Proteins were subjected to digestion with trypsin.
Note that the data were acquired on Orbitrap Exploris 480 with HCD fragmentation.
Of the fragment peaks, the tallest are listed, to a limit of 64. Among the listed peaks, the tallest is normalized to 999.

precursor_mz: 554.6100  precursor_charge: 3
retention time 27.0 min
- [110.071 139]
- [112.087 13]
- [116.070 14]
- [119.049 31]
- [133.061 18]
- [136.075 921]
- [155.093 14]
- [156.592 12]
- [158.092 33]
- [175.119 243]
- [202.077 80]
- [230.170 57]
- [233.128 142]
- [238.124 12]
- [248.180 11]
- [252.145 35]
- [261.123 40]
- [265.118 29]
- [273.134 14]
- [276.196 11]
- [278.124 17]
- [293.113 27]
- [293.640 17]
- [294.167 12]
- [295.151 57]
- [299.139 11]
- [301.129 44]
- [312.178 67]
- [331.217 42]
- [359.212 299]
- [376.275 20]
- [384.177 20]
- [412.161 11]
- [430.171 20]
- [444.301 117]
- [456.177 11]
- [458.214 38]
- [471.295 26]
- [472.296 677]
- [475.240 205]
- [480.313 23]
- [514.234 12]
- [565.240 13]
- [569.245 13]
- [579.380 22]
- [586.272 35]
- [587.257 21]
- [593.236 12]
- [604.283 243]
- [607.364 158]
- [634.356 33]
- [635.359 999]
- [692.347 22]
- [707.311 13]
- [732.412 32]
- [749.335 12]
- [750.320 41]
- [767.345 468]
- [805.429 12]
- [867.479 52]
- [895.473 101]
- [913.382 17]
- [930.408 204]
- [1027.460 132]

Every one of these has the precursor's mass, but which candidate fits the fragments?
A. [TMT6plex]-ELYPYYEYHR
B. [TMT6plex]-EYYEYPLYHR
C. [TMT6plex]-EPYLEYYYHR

A, peptide [TMT6plex]-ELYPYYEYHR. b and y ions with a match: 16 for A, 6 for B and 8 for C.

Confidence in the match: confident
Identified fragments: 175.119 y1, 312.178 y2, 156.592 y2++, 475.240 y3, 238.124 y3++, 604.283 y4, 767.345 y5, 384.177 y5++, 930.408 y6, 1027.460 y7, 514.234 y7++, 359.212 b1, 472.296 b2, 635.359 b3, 732.412 b4, 895.473 b5, 158.092 y1-NH3, 294.167 y2-H2O, 295.151 y2-NH3, 458.214 y3-NH3, 586.272 y4-H2O, 587.257 y4-NH3, 293.640 y4-H2O++, 749.335 y5-H2O, 750.320 y5-NH3, 913.382 y6-NH3, 331.217 a1, 444.301 a2, 607.364 a3, 867.479 a5, 233.128 YP-CO internal, 261.123 YP internal, 265.118 YE-CO internal, 273.134 YH-CO internal, 293.113 YE internal, 301.129 YH internal, 412.161 EYH-H2O internal, 430.171 EYH internal, 456.177 YYE internal, 593.236 YEYH internal, 110.071 immonium H, 112.087 immonium R-NH3, 136.075 immonium Y, 230.170 tag ion